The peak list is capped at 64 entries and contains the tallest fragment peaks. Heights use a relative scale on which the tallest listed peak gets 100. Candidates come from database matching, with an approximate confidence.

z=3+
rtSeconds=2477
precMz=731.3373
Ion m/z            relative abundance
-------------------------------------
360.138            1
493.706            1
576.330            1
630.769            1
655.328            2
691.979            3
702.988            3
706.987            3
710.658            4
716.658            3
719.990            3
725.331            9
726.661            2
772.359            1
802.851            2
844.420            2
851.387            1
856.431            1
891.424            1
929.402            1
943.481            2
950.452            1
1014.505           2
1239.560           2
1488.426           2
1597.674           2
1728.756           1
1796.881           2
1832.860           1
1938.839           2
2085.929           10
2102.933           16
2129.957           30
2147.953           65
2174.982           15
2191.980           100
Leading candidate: TEELNKEVASNTEM[Oxidation]IQTSK plus an aluminium ion in place of three protons (+23.958 Da), site not determined
Confidence in the match: 0.40
Other candidates: none
Neutral mass: 2190.990 Da
Assigned peaks:
576.330 y5
1832.860 y16
360.138 b3
943.481 b8
1014.505 b9
929.402 b16^2+
851.387 y15-H2O^2+
725.331 p-H2O^3+
2191.980 p

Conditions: Taxonomy: Homo sapiens. Sample conditions: material: esophageal biopsy. The peptides come from proteins digested with trypsin. Instrument | timsTOF Pro 2.